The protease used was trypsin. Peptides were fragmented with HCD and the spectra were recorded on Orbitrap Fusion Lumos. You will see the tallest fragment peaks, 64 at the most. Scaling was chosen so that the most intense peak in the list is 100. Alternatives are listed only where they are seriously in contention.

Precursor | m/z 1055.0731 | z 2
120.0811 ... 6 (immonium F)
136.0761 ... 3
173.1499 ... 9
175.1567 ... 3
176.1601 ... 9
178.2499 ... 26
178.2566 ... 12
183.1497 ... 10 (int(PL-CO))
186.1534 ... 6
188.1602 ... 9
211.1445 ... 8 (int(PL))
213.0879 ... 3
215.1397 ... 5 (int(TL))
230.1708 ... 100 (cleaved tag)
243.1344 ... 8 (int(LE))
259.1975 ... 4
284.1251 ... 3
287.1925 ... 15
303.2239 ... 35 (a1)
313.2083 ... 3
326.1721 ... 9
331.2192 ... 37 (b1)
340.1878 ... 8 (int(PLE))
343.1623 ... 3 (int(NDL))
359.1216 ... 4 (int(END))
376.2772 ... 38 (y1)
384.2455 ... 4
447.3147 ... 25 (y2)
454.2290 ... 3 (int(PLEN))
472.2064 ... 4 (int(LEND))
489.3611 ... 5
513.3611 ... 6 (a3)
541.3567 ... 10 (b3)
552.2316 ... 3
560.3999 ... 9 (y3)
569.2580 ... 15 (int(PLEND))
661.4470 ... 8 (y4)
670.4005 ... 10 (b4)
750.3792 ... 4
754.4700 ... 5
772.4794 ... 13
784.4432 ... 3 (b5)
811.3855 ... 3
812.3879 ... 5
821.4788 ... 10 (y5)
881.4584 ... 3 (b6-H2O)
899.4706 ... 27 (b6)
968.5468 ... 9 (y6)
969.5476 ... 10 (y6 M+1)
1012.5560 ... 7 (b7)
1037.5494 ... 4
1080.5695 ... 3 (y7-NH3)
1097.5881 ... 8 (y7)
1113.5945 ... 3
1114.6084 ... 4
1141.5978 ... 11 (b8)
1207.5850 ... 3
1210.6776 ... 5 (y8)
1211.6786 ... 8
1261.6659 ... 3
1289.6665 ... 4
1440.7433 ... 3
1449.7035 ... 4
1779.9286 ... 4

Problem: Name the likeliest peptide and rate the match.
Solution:
#1 (+229.16)-TPLENDLEFC(+57.02)TLAK(+229.16), high